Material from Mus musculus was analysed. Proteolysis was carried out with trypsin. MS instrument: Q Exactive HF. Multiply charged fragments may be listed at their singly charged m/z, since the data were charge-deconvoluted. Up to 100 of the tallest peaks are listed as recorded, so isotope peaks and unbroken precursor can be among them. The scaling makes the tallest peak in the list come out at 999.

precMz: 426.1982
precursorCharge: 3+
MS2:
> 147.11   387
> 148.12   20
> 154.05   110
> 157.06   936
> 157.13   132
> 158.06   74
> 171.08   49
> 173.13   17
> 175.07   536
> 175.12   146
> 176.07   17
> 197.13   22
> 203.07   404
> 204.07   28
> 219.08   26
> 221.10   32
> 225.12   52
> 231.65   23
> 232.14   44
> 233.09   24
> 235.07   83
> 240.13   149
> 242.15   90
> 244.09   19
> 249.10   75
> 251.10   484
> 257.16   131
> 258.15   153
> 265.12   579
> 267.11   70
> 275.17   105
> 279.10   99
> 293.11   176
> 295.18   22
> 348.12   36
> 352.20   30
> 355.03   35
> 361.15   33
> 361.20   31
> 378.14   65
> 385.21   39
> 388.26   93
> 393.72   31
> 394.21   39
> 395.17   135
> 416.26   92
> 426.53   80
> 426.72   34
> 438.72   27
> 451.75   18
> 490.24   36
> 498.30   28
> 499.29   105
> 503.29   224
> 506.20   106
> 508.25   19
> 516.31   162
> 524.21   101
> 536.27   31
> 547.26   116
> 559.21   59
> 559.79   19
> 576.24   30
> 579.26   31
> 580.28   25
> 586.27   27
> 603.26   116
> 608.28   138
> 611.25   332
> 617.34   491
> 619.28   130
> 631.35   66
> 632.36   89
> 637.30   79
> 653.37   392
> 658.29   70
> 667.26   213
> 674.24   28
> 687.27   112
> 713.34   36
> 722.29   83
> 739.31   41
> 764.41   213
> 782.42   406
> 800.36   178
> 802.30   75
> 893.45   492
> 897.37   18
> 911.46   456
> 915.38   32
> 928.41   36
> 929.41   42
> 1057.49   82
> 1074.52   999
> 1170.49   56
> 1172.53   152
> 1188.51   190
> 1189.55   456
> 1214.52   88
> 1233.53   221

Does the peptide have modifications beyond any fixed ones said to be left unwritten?
No modifications to list.

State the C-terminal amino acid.
Lysine, symbol K.

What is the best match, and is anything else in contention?
SDYEEHQLQK
Chance of being right: 99%
Next best: none

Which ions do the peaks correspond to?
y1 147.11, y2 275.17, y3 388.26, y4 516.31, y5 653.37, y6 782.42, y7 911.46, y8 1074.52, y9 1189.55, b2 203.07, y2-H2O 257.16, y2-NH3 258.15, y4-H2O 498.30, y4-NH3 499.29, y6-H2O 764.41, y7-H2O 893.45, y8-NH3 1057.49, y9-NH3 1172.53, y9-H2O²⁺ 586.27, b3-H2O 348.12, a2 175.07, int QL 242.15, int EH-H2O 249.10, int DY-CO 251.10, int YE-CO 265.12, int EH 267.11, int DY 279.10, int YE 293.11, int EHQ 395.17, int EEHQ 524.21, int YEEH 559.21, y1 13C 148.12, a2 13C 176.07, b2 13C 204.07

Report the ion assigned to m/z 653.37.
The ion y5 gives the peak at m/z 653.37; it corresponds to the last 5 residues (HQLQK), charge 1+.

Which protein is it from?
RNA demethylase ALKBH5 (Alkbh5, Q3TSG4), residues 70 to 79.

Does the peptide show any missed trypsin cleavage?
None.